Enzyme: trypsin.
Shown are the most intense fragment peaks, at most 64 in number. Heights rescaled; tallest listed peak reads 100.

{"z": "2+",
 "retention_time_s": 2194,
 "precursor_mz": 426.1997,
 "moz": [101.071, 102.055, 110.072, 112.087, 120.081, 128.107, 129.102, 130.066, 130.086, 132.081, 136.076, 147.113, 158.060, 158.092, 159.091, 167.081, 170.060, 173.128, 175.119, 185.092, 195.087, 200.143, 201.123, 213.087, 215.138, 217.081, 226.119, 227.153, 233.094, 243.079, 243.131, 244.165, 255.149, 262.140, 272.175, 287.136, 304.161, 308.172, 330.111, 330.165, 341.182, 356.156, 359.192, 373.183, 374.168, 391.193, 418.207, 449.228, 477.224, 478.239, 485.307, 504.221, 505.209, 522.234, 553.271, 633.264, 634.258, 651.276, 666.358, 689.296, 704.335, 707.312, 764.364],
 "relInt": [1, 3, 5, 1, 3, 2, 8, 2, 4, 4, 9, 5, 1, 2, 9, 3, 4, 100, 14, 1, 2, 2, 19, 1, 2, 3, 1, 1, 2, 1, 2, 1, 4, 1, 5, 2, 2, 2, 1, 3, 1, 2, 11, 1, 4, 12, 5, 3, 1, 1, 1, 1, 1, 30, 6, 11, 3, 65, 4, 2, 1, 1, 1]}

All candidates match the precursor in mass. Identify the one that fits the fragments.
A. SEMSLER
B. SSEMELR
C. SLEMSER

Candidate C.

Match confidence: very strong
Assignments: 175.119 -> y1 +R | 304.161 -> y2 +E | 391.193 -> y3 +S | 522.234 -> y4 +M | 651.276 -> y5 +E | 764.364 -> y6 +L | 201.123 -> b2 +SL | 330.165 -> b3 +E | 158.092 -> y1-NH3 | 287.136 -> y2-NH3 | 373.183 -> y3-H2O | 374.168 -> y3-NH3 | 504.221 -> y4-H2O | 505.209 -> y4-NH3 | 633.264 -> y5-H2O | 173.128 -> a2 | 215.138 -> internal LE-CO | 217.081 -> internal SE | 243.131 -> internal LE | 102.055 -> imm. E | 112.087 -> imm. R-NH3